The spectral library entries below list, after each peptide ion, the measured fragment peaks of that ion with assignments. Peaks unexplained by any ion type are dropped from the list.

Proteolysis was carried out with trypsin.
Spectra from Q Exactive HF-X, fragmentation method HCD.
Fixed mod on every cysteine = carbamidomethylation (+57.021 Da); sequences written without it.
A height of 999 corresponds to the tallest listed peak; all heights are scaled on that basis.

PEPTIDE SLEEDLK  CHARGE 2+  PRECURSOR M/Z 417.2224
(129.104;450) = y1-H2O
(130.088;89) = y1-NH3
(147.115;208) = y1
(173.131;999) = a2
(201.126;170) = b2
(242.189;59) = y2-H2O
(260.200;223) = y2
(356.113;83) = internal-EED-H2O
(374.124;83) = internal-EED
(375.229;56) = y3
(504.274;62) = y4
(615.306;108) = y5-H2O
(633.317;400) = y5
Probability: 99%

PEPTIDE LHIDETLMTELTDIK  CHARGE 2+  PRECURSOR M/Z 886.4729
(110.073;227) = immonium H
(129.104;225) = y1-H2O
(130.088;110) = y1-NH3
(147.115;294) = y1
(223.158;210) = a2
(251.153;999) = b2
(260.200;199) = y2
(364.239;321) = b3
(479.268;123) = b4
(829.925;109) = y14^2
(830.428;166) = y14^2 isotope
(1408.704;188) = y12
(1521.787;229) = y13
Probability: 99%

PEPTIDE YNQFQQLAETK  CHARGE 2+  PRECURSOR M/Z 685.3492
(101.073;320) = immonium Q
(120.083;134) = immonium F
(129.104;195) = y1-H2O
(130.089;84) = y1-NH3
(136.078;999) = immonium Y
(147.115;192) = y1
(248.165;336) = y2
(261.091;162) = b2-NH3
(278.117;360) = b2
(359.197;141) = y3-H2O
(377.208;159) = y3
(389.151;114) = b3-NH3
(406.177;208) = b3
(448.246;329) = y4
(537.790;144) = y9-H2O^2
(561.333;200) = y5
(672.367;92) = y6-NH3
(689.390;204) = y6
(800.427;180) = y7-NH3
(964.517;600) = y8
(1075.557;132) = y9-NH3
(1092.585;232) = y9
Probability: 99%